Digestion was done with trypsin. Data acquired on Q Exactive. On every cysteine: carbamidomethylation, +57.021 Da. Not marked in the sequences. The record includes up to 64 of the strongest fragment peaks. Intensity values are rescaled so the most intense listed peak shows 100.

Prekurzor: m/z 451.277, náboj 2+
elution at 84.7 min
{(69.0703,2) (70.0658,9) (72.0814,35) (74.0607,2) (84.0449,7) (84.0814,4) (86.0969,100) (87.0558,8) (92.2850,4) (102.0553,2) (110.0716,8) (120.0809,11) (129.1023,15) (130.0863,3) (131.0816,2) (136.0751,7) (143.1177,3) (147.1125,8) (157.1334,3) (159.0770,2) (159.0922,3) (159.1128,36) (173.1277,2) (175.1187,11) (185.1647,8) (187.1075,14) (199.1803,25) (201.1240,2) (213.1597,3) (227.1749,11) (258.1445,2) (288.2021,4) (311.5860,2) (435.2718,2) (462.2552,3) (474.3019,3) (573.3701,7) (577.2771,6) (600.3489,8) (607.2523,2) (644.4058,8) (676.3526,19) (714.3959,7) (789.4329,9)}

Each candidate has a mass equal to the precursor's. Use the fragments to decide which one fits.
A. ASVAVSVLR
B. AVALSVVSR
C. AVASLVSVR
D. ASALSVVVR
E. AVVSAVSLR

Result: A, ASVAVSVLR. Matching b and y ions: 7 for A, 1 for B, 2 for C, 2 for D and 3 for E.

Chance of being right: 98%
Fragment annotation:
| m/z | ion |
|---|---|
| 175.1187 | y(1) |
| 288.2021 | y(2) |
| 474.3019 | y(4) |
| 573.3701 | y(5) |
| 644.4058 | y(6) |
| 159.0770 | b(2) |
| 258.1445 | b(3) |
| 131.0816 | a(2) |
| 159.1128 | int. SV-CO |
| 185.1647 | int. VL-CO |
| 187.1075 | int. SV |
| 213.1597 | int. VL |
| 72.0814 | imm V |
| 86.0969 | imm L/I |